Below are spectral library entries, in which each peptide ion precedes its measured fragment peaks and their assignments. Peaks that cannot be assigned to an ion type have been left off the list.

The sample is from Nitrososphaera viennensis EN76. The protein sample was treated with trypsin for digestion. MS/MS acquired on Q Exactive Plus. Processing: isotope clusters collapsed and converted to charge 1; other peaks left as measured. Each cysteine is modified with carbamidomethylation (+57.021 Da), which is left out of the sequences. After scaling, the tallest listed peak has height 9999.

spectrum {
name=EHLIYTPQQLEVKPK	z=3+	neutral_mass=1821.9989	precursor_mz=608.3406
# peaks
129.102 : 9999 (y1-18); 136.076 : 2087 (immonium Y); 147.112 : 338 (y1); 226.119 : 6288 (int(PQ)); 226.155 : 1005 (y2-18)
228.172 : 1083 (int(VK)); 243.135 : 743 (int(LE)); 244.166 : 8315 (y2); 249.098 : 4753 (b2-18); 267.108 : 5136 (b2)
354.174 : 2442 (int(PQQ)); 362.183 : 2729 (b3-18); 372.261 : 2644 (y3); 380.193 : 8266 (b3); 470.262 : 632 (int(QLEV))
471.329 : 1817 (y4); 475.267 : 2274 (b4-18); 493.278 : 4348 (b4); 600.371 : 4819 (y5); 638.333 : 428 (b5-18)
656.339 : 2536 (b5); 729.395 : 646 (a6); 739.374 : 4409 (b6-18); 757.386 : 7646 (b6); 824.491 : 986 (y7-17)
841.514 : 2954 (y7); 1066.627 : 2705 (y9)
}
Estimated probability: 0.99

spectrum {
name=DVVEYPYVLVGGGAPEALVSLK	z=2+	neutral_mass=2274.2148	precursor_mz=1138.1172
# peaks
187.108 : 1215 (a2); 215.103 : 2536 (b2); 229.119 : 1775 (int(VE)); 233.128 : 331 (int(YP-28)); 261.123 : 1965 (int(YP))
314.171 : 3657 (b3); 347.229 : 1091 (y3); 360.191 : 2269 (int(PYV)); 392.182 : 862 (int(VEY)); 411.222 : 258 (int(PEAL))
415.220 : 594 (a4); 443.215 : 4582 (b4); 446.297 : 619 (y4); 473.276 : 1586 (int(PYVL)); 510.290 : 395 (int(PEALV))
523.253 : 337 (int(YPYV)); 572.346 : 860 (int(PYVLV)); 578.285 : 358 (a5); 606.278 : 1265 (b5); 630.416 : 384 (y6)
856.514 : 3564 (y8); 866.387 : 274 (b7); 984.575 : 520 (y10); 1041.591 : 2180 (y11); 1078.541 : 448 (b9)
1098.615 : 9999 (y12); 1197.684 : 4128 (y13); 1310.775 : 5165 (y14); 1669.955 : 9052 (y17)
}
Estimated probability: 0.99

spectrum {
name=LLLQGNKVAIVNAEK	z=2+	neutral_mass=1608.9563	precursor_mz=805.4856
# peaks
129.102 : 1918 (y1-18); 130.087 : 1094 (y1-17); 147.113 : 2187 (y1); 199.181 : 2307 (a2); 227.175 : 4196 (b2)
242.150 : 1094 (int(LQ)); 258.144 : 1059 (y2-18); 276.157 : 1307 (y2); 340.260 : 792 (b3); 347.192 : 1402 (y3)
444.210 : 245 (y4-17); 461.237 : 1870 (y4); 560.304 : 1409 (y5); 627.351 : 391 (y12-17^2); 673.388 : 235 (y6)
692.404 : 1809 (y13^2); 744.420 : 1000 (y7); 748.945 : 244 (y14^2); 843.494 : 1308 (y8); 866.549 : 654 (b8)
937.590 : 454 (b9); 971.601 : 249 (y9); 1050.674 : 743 (b10); 1085.623 : 343 (y10); 1142.642 : 2688 (y11)
1270.716 : 432 (y12); 1383.792 : 1155 (y13); 1463.839 : 252 (b14); 1609.970 : 9999 (p)
}
Estimated probability: 0.99

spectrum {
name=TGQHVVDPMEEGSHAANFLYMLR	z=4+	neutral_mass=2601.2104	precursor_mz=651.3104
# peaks
256.093 : 667 (int(EGS-18)); 274.103 : 524 (int(EGS)); 288.203 : 601 (y2); 353.155 : 227 (int(GSHA)); 369.181 : 678 (b7^2)
396.198 : 148 (a4); 419.243 : 2427 (y3); 424.195 : 519 (b4); 523.262 : 1998 (b5); 565.277 : 173 (y4-17)
582.307 : 9999 (y4); 622.330 : 982 (b6); 695.390 : 1571 (y5); 719.351 : 651 (b7-18); 737.357 : 4443 (b7)
754.869 : 645 (y13^2); 834.404 : 720 (y22^3); 834.412 : 944 (b8); 842.461 : 279 (y6); 880.890 : 2038 (b17^2)
884.913 : 145 (y15^2); 954.416 : 599 (b18^2); 956.498 : 158 (y7); 957.502 : 164 (y7 13C); 965.454 : 167 (b9)
1027.540 : 1213 (y8); 1098.574 : 1368 (y9); 1490.715 : 539 (y13-18); 1619.761 : 754 (y14-18); 1637.770 : 1567 (y14)
1865.870 : 565 (y16)
}
Estimated probability: 0.99

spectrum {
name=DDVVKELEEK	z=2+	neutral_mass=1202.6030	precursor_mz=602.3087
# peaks
84.045 : 856 (immonium E-18); 84.082 : 3962 (immonium K-17); 86.097 : 3823 (immonium L/I); 88.040 : 875 (a1); 129.102 : 9999 (y1-18)
130.086 : 2505 (y1-17); 147.113 : 8061 (y1); 231.061 : 3171 (b2); 258.144 : 1872 (y2-18); 276.156 : 3811 (y2)
330.129 : 5805 (b3); 487.282 : 1010 (y8^2); 518.284 : 1028 (y4); 775.419 : 3335 (y6); 874.489 : 1677 (y7)
}
Estimated probability: 0.99